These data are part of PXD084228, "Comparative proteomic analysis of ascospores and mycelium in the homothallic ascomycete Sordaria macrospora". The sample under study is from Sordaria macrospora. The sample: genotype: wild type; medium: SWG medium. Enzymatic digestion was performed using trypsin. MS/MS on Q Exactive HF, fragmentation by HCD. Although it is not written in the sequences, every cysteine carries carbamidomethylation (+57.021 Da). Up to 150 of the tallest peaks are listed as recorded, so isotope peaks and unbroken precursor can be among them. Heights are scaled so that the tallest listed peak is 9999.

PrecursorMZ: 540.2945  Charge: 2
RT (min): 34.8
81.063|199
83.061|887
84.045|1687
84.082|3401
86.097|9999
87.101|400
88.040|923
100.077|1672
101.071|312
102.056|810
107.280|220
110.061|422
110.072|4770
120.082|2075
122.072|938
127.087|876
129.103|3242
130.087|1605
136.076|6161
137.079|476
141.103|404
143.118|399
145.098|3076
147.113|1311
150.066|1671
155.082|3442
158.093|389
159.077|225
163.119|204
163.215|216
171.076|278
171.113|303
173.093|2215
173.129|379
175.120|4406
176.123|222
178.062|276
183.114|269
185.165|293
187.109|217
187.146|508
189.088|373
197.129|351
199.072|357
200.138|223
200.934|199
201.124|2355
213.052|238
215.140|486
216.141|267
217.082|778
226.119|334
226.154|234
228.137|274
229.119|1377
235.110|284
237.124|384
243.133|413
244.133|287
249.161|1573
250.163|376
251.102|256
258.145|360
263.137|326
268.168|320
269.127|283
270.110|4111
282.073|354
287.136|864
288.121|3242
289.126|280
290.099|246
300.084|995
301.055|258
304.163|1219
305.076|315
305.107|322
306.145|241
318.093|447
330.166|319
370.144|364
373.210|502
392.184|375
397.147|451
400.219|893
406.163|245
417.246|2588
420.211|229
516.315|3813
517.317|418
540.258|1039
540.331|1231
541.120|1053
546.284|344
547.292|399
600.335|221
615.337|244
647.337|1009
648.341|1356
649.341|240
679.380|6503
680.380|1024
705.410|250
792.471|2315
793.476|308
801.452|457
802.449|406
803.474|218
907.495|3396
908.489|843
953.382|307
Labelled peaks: 175.120 (y1 +R); 304.163 (y2 +E); 417.246 (y3 +L); 516.315 (y4 +V); 679.380 (y5 +Y); 792.471 (y6 +L); 907.495 (y7 +D); 173.093 (b2 +AT); 288.121 (b3 +D); 158.093 (y1-17); 287.136 (y2-17); 400.219 (y3-17); 155.082 (b2-18); 270.110 (b3-18); 145.098 (a2); 189.088 (internal TD-28); 199.072 (internal TD-18); 201.124 (internal DL-28); 215.140 (internal LE-28); 217.082 (internal TD); 229.119 (internal DL); 243.133 (internal LE); 330.166 (internal TDL); 392.184 (internal DLY); 84.045 (immonium E-18); 86.097 (immonium L/I); 88.040 (immonium D); 102.056 (immonium E); 136.076 (immonium Y); 87.101 (immonium L/I 13C); 137.079 (immonium Y 13C); 176.123 (y1 13C); 289.126 (b3 13C); 517.317 (y4 13C); 680.380 (y5 13C); 793.476 (y6 13C)
Peptide: ATDLYVLER
Posterior probability: 0.99
Modified residues: none
Calculated monoisotopic mass: 1078.5659 Da
Precursor mass error: +7.9 ppm
Cleavages seen: 7 of 8
Protein: EKC/KEOPS complex subunit BUD32 (SMACR_06510, A0A8S8ZGG4)
Protein positions: 311-319
Taxon: Sordaria macrospora